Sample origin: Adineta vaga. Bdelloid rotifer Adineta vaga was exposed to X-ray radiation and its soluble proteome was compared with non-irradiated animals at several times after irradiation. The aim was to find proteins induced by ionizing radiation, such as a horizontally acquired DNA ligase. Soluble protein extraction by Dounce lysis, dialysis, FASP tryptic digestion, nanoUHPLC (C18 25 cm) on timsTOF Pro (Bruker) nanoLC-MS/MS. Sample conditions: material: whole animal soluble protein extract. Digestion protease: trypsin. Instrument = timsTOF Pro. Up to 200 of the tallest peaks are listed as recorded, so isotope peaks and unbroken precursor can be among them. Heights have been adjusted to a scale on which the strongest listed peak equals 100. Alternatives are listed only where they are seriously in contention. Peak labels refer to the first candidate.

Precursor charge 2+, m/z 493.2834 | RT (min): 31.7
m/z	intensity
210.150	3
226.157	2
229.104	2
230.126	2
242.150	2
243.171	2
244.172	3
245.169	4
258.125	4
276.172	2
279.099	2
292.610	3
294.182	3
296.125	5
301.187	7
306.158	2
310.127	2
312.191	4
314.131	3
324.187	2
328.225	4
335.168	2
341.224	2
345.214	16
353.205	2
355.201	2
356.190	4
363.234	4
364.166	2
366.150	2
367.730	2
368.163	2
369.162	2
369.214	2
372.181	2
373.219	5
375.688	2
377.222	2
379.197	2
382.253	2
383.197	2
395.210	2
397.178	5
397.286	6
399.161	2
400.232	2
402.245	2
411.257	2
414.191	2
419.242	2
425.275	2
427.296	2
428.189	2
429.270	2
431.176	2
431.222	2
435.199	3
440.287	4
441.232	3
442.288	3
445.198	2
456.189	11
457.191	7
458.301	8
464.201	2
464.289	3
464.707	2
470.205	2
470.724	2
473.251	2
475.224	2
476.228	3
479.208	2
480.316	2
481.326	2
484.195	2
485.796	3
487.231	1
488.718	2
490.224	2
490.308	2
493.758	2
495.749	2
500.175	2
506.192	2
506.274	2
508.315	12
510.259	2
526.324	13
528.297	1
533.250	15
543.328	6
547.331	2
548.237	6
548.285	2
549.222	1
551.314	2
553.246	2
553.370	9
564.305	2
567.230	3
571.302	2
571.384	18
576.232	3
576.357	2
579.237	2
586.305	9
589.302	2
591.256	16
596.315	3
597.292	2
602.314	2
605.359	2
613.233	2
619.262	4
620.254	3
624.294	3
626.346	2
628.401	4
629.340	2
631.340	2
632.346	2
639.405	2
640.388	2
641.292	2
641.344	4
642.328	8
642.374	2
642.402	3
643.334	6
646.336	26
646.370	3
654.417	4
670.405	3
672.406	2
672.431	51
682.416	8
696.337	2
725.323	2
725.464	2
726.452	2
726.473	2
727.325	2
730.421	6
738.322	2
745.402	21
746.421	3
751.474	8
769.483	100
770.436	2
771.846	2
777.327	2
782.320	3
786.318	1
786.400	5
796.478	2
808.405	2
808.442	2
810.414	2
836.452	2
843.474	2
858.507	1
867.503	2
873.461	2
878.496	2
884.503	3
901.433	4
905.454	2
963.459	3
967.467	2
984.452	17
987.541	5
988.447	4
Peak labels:
769.48: y7
672.43: y6
571.38: y5
345.21: y3
526.32: internal PTILT
553.37: y5-H2O
458.30: y4
751.47: y7-H2O
397.18: b4-H2O
296.13: b3-H2O
312.19: internal PTI
440.29: y4-H2O
654.42: y6-H2O
328.23: internal TIL
641.34: b6
314.13: b3
884.50: y8
294.18: internal PTI-H2O
429.27: internal TILT
226.16: y2-H2O
510.26: b5-H2O
425.28: internal PTIL
Peptide: TDPTILTPK (99%)
PTMs: none
Theoretical neutral mass: 984.5492 Da
Precursor mass error: +3.1 ppm
Cleavages seen: 6 of 8
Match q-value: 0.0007
Precursor neutral mass: 984.552 Da
Order not shown by the fragments: T7-K9